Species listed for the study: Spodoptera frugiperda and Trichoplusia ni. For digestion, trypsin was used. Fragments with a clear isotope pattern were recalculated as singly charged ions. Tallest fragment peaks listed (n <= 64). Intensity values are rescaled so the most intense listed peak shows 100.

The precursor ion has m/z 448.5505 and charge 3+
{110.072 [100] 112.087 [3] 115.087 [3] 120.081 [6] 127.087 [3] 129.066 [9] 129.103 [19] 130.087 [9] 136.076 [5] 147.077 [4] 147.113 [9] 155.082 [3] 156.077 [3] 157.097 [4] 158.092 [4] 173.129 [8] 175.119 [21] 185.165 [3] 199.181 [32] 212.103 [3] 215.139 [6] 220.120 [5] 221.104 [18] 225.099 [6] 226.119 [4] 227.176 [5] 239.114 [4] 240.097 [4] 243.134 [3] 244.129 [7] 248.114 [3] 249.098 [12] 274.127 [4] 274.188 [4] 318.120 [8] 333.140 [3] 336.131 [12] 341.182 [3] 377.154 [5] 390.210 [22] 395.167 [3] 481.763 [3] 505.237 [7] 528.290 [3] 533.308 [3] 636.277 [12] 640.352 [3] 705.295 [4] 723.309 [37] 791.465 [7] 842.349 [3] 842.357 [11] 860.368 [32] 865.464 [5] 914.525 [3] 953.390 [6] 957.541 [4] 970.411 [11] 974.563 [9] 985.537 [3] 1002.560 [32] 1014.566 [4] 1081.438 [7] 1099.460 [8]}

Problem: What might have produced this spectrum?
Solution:
  IIEQHSMDTNR 99%

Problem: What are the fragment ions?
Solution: H immonium (110.07); R-NH3 immonium (112.09); y1-NH3 (158.09); y1 (175.12); a2 (199.18); int IE-CO (215.14); int HS (225.10); b2 (227.18); int IE (243.13); int EQH-H2O (377.15); y3 (390.21); int EQH (395.17); y4 (505.24); y5 (636.28); y6-H2O (705.30); y6 (723.31); y7-H2O (842.36); y7 (860.37); y8-H2O (970.41); y9-H2O (1099.46)

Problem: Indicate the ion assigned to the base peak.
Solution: The peak at m/z 110.072 is H immonium: the immonium ion of histidine.

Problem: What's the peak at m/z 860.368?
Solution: Peak m/z 860.368 -> y7: the last 7 residues (HSMDTNR), charge 1+.